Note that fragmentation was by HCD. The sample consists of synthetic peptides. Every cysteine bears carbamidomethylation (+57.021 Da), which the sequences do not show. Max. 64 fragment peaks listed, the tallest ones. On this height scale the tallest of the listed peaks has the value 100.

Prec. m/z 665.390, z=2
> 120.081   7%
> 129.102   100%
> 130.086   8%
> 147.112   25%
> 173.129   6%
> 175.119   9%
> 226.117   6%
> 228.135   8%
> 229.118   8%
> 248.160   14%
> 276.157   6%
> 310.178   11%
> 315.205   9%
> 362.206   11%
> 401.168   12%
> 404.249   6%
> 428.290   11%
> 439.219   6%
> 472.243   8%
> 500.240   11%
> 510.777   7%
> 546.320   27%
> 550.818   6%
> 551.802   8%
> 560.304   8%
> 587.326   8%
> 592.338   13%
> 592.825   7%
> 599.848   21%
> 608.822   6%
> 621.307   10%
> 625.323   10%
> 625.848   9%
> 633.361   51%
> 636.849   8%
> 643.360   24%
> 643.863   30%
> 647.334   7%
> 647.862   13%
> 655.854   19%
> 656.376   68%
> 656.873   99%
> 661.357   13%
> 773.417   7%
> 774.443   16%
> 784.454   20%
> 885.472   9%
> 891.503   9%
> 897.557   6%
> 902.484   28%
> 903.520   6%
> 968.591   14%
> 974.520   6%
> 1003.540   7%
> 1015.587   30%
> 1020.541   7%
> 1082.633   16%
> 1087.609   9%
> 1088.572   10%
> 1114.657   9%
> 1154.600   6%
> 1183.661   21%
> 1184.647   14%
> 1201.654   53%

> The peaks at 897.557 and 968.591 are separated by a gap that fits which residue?
Observed difference: 71.034. Matching residue: alanine (A). Residue mass: 71.037.

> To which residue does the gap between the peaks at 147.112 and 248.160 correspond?
Gap: 101.048 | Match: threonine (T) | Residue mass: 101.048

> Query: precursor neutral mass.
Using (m/z − 1.00728) × 2, the mass is 1328.765 Da.

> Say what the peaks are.
y1 +K at 147.112 | y2 +T at 248.160 | y3 +N at 362.206 | y5 +LA at 546.320 | y6 +D at 661.357 | y7 +L at 774.443 | y8 +Q at 902.484 | y9 +I at 1015.587 | y10 +V at 1114.657 | b3 +KSV at 315.205 | b4 +I at 428.290 | b7 +QLD at 784.454 | b8 +L at 897.557 | b9 +A at 968.591 | b10 +N at 1082.633 | b11 +T at 1183.661 | b11++ at 592.338 | y1-H2O at 129.102 | y1-NH3 at 130.086 | y8-NH3 at 885.472 | y11-NH3 at 1184.647 | y11-NH3++ at 592.825 | p-H2O++ at 656.376 | p-NH3++ at 656.873 | int LD at 229.118

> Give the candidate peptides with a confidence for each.
KSVIQLDLANTK
Estimated confidence: almost certain

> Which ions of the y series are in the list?
y1, y2, y3, y5, y6, y7, y8, y9 and y10.

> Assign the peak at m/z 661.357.
Peak at m/z 661.357, assigned y6: the last 6 residues (DLANTK), charge 1+.